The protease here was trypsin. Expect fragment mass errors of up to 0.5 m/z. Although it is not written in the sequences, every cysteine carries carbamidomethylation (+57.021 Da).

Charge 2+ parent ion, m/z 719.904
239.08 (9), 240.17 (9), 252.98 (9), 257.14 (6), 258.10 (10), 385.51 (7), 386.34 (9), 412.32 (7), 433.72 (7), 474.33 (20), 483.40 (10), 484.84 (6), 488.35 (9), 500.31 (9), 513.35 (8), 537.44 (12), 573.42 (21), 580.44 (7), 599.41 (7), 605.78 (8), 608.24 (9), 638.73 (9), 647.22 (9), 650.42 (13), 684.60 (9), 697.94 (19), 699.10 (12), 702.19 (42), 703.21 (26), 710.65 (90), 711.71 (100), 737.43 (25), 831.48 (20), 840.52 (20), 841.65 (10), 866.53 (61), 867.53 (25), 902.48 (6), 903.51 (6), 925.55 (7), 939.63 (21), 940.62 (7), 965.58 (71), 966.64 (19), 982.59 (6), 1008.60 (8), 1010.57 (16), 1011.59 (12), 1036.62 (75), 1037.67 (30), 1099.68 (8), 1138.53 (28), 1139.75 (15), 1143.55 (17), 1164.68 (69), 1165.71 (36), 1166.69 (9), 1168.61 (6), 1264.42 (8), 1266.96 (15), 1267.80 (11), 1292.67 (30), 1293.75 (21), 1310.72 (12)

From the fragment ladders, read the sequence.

Precursor neutral mass is 1437.793 Da (m/z 719.904, charge state 2+).

From the C-terminus, the y series, with water plus one proton (19.018) as its origin:
y(n) 474.33: +455.31 = unidentified residues
y(n) 573.42: +99.09 = V
y(n) 831.48: +258.06 = tentatively E + E
y(n) 902.48: +71.00 = A
y(n) 1143.55: +241.07 = possibly K/Q + L/I
What is left from the last y ion to MH+: 295.25 = unidentified residues

Series: b; read from: N-terminus; start: a proton (1.007):
b(n) 537.44: +536.43 = unidentified residues
b(n) 737.43: +199.99 = possibly A + E, or L/I + S, or T + V
b(n) 866.53: +129.10 = E
b(n) 965.58: +99.05 = V
b(n) 1036.62: +71.04 = A
b(n) 1164.68: +128.06 = K/Q
b(n) 1292.67: +127.99 = K/Q
MH+ minus water minus the last b ion: 128.12 = K/Q

Given the precursor mass, the b ion at 737.43 and the y ion at 831.48 break bonds that are 129.10 apart: E

Reading, N- to C-terminus: [gap 295.25][gap 241.07]AEEVA(K/Q)(K/Q)(K/Q) (unresolved stretches are given as masses).

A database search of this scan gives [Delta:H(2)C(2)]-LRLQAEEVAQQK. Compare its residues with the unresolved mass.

- [Delta:H(2)C(2)]-LR: calculated 295.201, observed 295.25
- LQ: calculated 241.143, observed 241.07
Its calculated mass is 1437.794 Da, and the precursor gives 1437.793.

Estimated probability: 85%
Fragment assignments: 474.33: y4 | 573.42: y5 | 831.48: y7 | 902.48: y8 | 1143.55: y10 | 650.42: y11 2+ | 537.44: b4 | 737.43: b6 | 866.53: b7 | 433.72: b7 2+ | 965.58: b8 | 483.40: b8 2+ | 1036.62: b9 | 1164.68: b10 | 1292.67: b11 | 257.14: y2-H2O | 258.10: y2-NH3 | 580.44: a5 | 1008.60: a9 | 710.65: parent-H2O 2+ | 867.53: b7 isotope | 966.64: b8 isotope | 1037.67: b9 isotope | 1165.71: b10 isotope | 1293.75: b11 isotope